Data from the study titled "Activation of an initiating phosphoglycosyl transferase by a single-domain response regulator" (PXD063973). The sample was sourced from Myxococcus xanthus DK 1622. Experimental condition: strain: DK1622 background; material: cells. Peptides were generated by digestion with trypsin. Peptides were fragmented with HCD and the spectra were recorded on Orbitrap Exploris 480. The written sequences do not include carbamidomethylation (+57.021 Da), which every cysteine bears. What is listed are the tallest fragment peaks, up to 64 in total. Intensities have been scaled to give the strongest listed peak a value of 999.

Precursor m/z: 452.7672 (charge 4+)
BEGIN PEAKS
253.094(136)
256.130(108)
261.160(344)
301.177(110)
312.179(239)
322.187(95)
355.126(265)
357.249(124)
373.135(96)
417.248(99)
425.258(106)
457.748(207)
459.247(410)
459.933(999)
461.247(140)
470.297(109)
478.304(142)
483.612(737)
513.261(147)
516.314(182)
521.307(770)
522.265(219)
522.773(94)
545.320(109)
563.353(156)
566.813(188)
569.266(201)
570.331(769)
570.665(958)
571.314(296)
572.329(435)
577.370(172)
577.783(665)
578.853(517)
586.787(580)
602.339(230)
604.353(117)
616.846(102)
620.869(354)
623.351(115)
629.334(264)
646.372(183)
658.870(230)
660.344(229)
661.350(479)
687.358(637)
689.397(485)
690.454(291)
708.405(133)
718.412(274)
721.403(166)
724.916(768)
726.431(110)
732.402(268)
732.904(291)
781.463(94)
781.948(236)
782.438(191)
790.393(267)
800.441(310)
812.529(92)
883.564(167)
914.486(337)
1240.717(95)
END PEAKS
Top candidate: VFLAHDTLLERPVAVK
Match confidence: fairly high, 90%
Share of listed intensity explained: 35% | Source protein: Serine/threonine protein kinase (MXAN_0525, Q1DEX9) | Species: Myxococcus xanthus
Marked peaks:
BEGIN PEAKS
253.094(136) (none)
256.130(108) (none)
261.160(344) (none)
301.177(110) (none)
312.179(239) (none)
322.187(95) (int(LAH))
355.126(265) (none)
357.249(124) (none)
373.135(96) (none)
417.248(99) (none)
425.258(106) (none)
457.748(207) (none)
459.247(410) (none)
459.933(999) (y12(3+))
461.247(140) (none)
470.297(109) (none)
478.304(142) (none)
483.612(737) (y13(3+))
513.261(147) (none)
516.314(182) (none)
521.307(770) (y14(3+))
522.265(219) (none)
522.773(94) (none)
545.320(109) (none)
563.353(156) (y10(2+))
566.813(188) (none)
569.266(201) (none)
570.331(769) (y15(3+))
570.665(958) (y15(3+) isotope)
571.314(296) (none)
572.329(435) (none)
577.370(172) (none)
577.783(665) (none)
578.853(517) (none)
586.787(580) (none)
602.339(230) (none)
604.353(117) (none)
616.846(102) (none)
620.869(354) (y11(2+))
623.351(115) (none)
629.334(264) (none)
646.372(183) (none)
658.870(230) (none)
660.344(229) (none)
661.350(479) (none)
687.358(637) (none)
689.397(485) (y12(2+))
690.454(291) (none)
708.405(133) (none)
718.412(274) (none)
721.403(166) (none)
724.916(768) (y13(2+))
726.431(110) (none)
732.402(268) (none)
732.904(291) (none)
781.463(94) (y14(2+))
781.948(236) (b14(2+))
782.438(191) (none)
790.393(267) (none)
800.441(310) (none)
812.529(92) (none)
883.564(167) (none)
914.486(337) (none)
1240.717(95) (y11)
END PEAKS
Probable co-eluting peptide: SVEENLDLFHR, charge 3, m/z 453.56; its peaks: y2 312.18, y3 459.25, y4 572.33, y5 687.36, y6 800.44, y7 914.49